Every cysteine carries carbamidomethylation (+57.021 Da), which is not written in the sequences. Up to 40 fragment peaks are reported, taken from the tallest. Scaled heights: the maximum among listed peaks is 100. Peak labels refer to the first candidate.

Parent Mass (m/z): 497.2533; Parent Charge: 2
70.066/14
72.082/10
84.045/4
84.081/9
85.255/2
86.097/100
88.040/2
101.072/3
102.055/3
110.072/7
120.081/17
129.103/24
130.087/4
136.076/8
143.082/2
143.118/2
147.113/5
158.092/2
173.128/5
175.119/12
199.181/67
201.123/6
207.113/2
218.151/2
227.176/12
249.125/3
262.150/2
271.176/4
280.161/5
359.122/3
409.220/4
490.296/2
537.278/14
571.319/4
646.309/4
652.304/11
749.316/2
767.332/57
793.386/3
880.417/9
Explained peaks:
175.119	y1 +R
262.150	y2 +S
409.220	y3 +F
537.278	y4 +Q
652.304	y5 +D
767.332	y6 +D
880.417	y7 +I
227.176	b2 +LI
158.092	y1-NH3
749.316	y6-H2O
199.181	a2
359.122	DDQ internal
84.045	imm Q-NH3
86.097	imm L/I
88.040	imm D
101.072	imm Q
120.081	imm F
Leading candidate: LIDDQFSR
Confidence in the match: firm
Mods: none | Elemental formula: C43H68N12O15 | Monoisotopic mass: 992.4927 Da | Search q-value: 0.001 | From protein: Similar to Solute carrier family 25 (Mitochondrial carrier citrate transporter), member 1 (Esi_0166_0030, D7FMB0) | Protein positions: 137-144 | Taxon: Ectocarpus siliculosus | Precursor neutral mass: 992.492 Da

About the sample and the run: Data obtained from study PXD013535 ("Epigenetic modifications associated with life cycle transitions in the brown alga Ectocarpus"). The material is from Ectocarpus siliculosus. Sample details: strain: Ec32; material: histones from isolated nuclei; extract: acid-extracted histones, SDS-PAGE gel band, protease digest. Proteolysis: trypsin. Spectra were recorded on Q Exactive HF-X using HCD fragmentation.